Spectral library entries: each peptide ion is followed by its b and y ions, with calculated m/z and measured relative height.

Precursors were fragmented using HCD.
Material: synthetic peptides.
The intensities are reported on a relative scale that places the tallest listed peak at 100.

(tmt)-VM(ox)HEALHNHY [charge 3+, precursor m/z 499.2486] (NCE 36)
182.081 [29] y1
307.170 [72] b3++
319.140 [66] y2
329.239 [65] b1
371.691 [84] b4++
407.210 [51] b5++
433.183 [31] y3
463.752 [25] b6++
476.274 [100] b2
570.242 [28] y4
589.303 [19] b8++
613.333 [66] b3
683.326 [24] y5
742.376 [18] b4
754.363 [38] y6
813.413 [41] b5
883.406 [20] y7
926.497 [64] b6

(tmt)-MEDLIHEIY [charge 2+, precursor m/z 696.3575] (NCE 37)
182.081 [4] y1
295.165 [1] y2
361.211 [3] b1
484.757 [36] b6++
490.253 [4] b2
549.279 [25] b7++
561.267 [3] y4
605.280 [63] b3
605.821 [1] b8++
718.364 [79] b4
831.448 [100] b5
968.507 [2] b6

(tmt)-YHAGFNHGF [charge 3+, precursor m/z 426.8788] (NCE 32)
166.086 [33] y1
223.108 [12] y2
265.650 [52] b2++
329.679 [21] b4++
360.167 [16] y3
393.234 [100] b1
403.213 [15] b5++
460.235 [43] b6++
474.210 [3] y4
530.292 [51] b2
601.330 [9] b3
621.278 [4] y5
658.351 [13] b4
678.299 [17] y6
749.337 [7] y7
805.419 [7] b5
919.462 [12] b6

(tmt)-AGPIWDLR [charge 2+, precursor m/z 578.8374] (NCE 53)
175.119 [82] y1
288.203 [100] y2
301.207 [27] b1
358.229 [48] b2
403.230 [2] y3
455.282 [8] b3
568.366 [9] b4
869.472 [1] b6

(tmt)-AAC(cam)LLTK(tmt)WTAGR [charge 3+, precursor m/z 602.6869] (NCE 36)
175.119 [45] y1
232.140 [8] y2
301.207 [28] b1
303.178 [10] y3
372.244 [15] b2
404.225 [12] y4
474.285 [7] y6++
524.809 [17] y7++
532.275 [37] b3
581.351 [45] y8++
590.305 [23] y5
608.878 [54] b7++
637.893 [11] y9++
645.359 [100] b4
701.918 [23] b8++
717.908 [18] y10++
752.442 [23] b9++
753.427 [41] y11++
758.443 [61] b5
787.960 [53] b10++
816.471 [67] b11++
859.491 [9] b6
947.562 [8] y6
1048.610 [24] y7
1161.694 [14] y8
1274.778 [6] y9

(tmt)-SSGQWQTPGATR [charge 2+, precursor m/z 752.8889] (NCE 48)
175.119 [100] y1
276.167 [14] y2
317.202 [51] b1
347.204 [6] y3
365.696 [19] y7++
404.234 [36] b2
461.256 [45] b3
501.278 [46] y5
589.314 [97] b4
602.326 [6] y6
730.384 [7] y7
775.394 [16] b5
903.452 [10] b6
916.464 [4] y8
1004.500 [1] b7
1044.522 [1] y9
1101.553 [2] b8
1188.576 [1] y11

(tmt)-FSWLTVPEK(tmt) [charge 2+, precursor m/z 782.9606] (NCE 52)
376.276 [53] y1
377.239 [95] b1
464.271 [100] b2
505.318 [10] y2
602.371 [33] y3
650.350 [39] b3
701.440 [2] y4
763.434 [17] b4
864.482 [4] b5

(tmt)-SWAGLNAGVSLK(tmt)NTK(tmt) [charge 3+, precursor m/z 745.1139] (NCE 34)
317.202 [23] b1
376.276 [12] y1
474.816 [4] y4++
477.323 [8] y2
503.282 [14] b2
531.358 [5] y5++
574.319 [15] b3
574.874 [9] y6++
591.366 [14] y3
624.408 [3] y7++
631.340 [18] b4
652.919 [6] y8++
688.437 [5] y9++
744.424 [14] b5
745.459 [100] y10++
802.001 [3] y11++
821.988 [5] b12++
830.512 [9] y12++
858.467 [13] b6
866.030 [8] y13++
879.009 [3] b13++
929.504 [8] b7
948.624 [7] y4
959.070 [5] y14++
986.526 [11] b8
1061.708 [3] y5
1085.594 [6] b9
1148.740 [12] y6
1172.626 [4] b10
1247.809 [1] y7
1285.710 [2] b11
1304.830 [6] y8
1375.867 [3] y9
1489.910 [4] y10
1660.016 [1] y12

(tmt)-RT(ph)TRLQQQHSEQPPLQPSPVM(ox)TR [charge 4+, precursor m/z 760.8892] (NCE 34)
175.119 [18] y1
276.167 [6] y2
310.165 [23] y5++
353.681 [4] y6++
386.271 [6] b1
398.550 [2] b7+++
402.208 [11] y7++
412.721 [3] b4++
423.202 [7] y3
441.236 [2] b8+++
486.922 [14] b9+++
515.933 [32] b10+++
522.270 [6] y4
533.292 [6] b6++
558.947 [37] b11+++
597.321 [11] b7++
601.634 [99] b12+++
619.323 [46] y5
619.832 [35] y11++
633.984 [29] b13+++
661.351 [41] b8++
666.335 [5] b14+++
706.355 [16] y6
729.880 [22] b9++
773.396 [5] b10++
803.408 [100] y7
825.424 [3] y21+++
837.917 [23] b11++
901.947 [46] b12++
931.467 [9] y8
1044.551 [4] y9
1055.542 [3] b15++
1141.603 [7] y10
1238.656 [4] y11

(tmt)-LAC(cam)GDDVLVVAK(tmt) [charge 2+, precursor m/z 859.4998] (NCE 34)
343.254 [77] b1
376.276 [77] y1
414.291 [52] b2
447.313 [92] y2
546.381 [72] y3
574.322 [24] b3
631.344 [9] b4
645.450 [39] y4
746.370 [58] b5
758.534 [38] y5
857.602 [51] y6
861.397 [100] b6
960.466 [45] b7
972.629 [32] y7
1073.550 [52] b8
1087.656 [6] y8
1144.677 [22] y9
1172.618 [52] b9
1271.687 [37] b10
1304.708 [20] y10
1342.724 [17] b11
1375.745 [34] y11